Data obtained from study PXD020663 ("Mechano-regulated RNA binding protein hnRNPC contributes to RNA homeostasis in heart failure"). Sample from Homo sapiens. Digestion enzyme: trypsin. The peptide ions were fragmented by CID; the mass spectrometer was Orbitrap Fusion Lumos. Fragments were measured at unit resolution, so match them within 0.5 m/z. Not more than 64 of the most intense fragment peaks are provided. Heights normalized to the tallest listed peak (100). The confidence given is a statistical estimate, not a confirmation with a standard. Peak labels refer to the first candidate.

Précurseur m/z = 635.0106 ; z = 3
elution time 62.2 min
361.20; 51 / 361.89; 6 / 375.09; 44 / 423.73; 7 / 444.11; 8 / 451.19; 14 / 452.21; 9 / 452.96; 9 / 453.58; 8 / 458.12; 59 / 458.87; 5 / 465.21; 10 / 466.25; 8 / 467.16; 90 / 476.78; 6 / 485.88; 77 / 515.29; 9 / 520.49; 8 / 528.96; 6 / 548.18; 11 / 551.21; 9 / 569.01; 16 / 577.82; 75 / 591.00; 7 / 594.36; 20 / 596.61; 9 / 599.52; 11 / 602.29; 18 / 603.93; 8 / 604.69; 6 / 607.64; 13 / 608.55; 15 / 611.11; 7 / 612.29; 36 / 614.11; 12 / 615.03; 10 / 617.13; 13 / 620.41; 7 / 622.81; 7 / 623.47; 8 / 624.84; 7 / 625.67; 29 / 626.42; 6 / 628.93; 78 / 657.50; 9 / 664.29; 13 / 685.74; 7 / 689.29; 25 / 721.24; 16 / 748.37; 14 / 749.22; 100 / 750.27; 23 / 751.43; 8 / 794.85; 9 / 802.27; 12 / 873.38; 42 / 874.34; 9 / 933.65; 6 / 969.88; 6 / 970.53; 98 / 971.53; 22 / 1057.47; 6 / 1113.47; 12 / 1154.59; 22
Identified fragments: 375.09 (b3^2) | 423.73 (b4^2) | 465.21 (b1) | 467.16 (b5^2) | 476.78 (y9-H2O^2) | 485.88 (y9^2) | 515.29 (y4) | 551.21 (b7^2) | 577.82 (y11^2) | 602.29 (y5) | 607.64 (b8^2) | 612.29 (b2) | 628.93 (precursor-H2O^3) | 685.74 (b10-H2O^2) | 689.29 (y6) | 721.24 (a3) | 749.22 (b3) | 750.27 (b3 isotope) | 802.27 (y7) | 873.38 (y8) | 874.34 (y8 isotope) | 970.53 (y9) | 971.53 (y9 isotope) | 1057.47 (y10) | 1154.59 (y11)
First choice: [TMTpro]-C[Carbamidomethyl]FHPSPALSSLINR [99%]
PTMs: a TMTpro tag on the N-terminus and carbamidomethylation on C1
Calculated monoisotopic mass: 1902.0106 Da
Error: -0.4 ppm
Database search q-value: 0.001
Order not shown by the fragments: L11-R14